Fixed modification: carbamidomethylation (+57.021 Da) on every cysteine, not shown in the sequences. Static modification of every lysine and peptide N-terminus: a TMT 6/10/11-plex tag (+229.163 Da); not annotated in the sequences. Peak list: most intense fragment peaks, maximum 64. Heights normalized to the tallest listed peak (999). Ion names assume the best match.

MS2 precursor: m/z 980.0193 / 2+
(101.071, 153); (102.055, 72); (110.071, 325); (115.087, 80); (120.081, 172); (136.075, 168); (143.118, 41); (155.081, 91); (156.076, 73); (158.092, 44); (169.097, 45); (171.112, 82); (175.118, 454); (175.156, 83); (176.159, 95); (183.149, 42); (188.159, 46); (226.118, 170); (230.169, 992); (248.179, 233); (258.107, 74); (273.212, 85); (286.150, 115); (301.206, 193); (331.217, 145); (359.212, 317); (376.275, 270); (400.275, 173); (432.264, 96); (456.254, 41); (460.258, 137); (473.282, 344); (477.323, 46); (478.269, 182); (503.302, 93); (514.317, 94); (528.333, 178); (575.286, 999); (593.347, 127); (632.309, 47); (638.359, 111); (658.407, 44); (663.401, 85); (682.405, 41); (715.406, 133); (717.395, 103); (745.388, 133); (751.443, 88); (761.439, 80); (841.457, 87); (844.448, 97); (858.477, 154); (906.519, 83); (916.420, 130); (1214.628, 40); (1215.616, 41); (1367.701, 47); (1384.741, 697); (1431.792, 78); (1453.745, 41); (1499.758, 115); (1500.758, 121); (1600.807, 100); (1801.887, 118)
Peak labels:
y1 175.118
y4 473.282
y6 715.406
y7 844.448
y10 1214.628
y12 1384.741
y13 1499.758
y14 1600.807
b1 359.212
b2 460.258
b3 575.286
b4 632.309
b5 745.388
b6 858.477
y1-NH3 158.092
y2-NH3 286.150
y4-NH3 456.254
y12-NH3 1367.701
b6-NH3 841.457
a1 331.217
a2 432.264
a5 717.395
int. GL-CO 143.118
int. GL 171.112
int. QE 258.107
imm. Q 101.071
imm. E 102.055
whole tag 230.169
y13 iso1 1500.758
Top candidate: ETN[Deamidated]GLLQEELEGLQR, probability 0.99
Mods: deamidation on N3
Chemical formula: C80[13C]4H140N21[15N]O31
Calculated mass: 1958.0159 Da
Intensity explained: 60%
Cleavages seen: 10 of 14
Taxon: Homo sapiens

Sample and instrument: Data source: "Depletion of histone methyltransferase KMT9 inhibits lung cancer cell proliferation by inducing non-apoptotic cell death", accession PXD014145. The sample under study is from Homo sapiens. Cells lysed in RapiGest/HEPES, reduced (DTT), alkylated (iodoacetamide), two-step trypsin digestion, iST desalting, TMT-10plex labelling, high-pH reversed-phase fractionation; nanoLC C18 on Q Exactive Plus, DDA top-10. Experimental condition: strain: A549; material: cells; time: 3 days after transfection; medium: DMEM with 10% fetal calf serum; mixed conditions: siControl and siKMT9alpha knock-down, 4 replicates each. The peptides result from digestion with trypsin. The peptide ions were fragmented by HCD.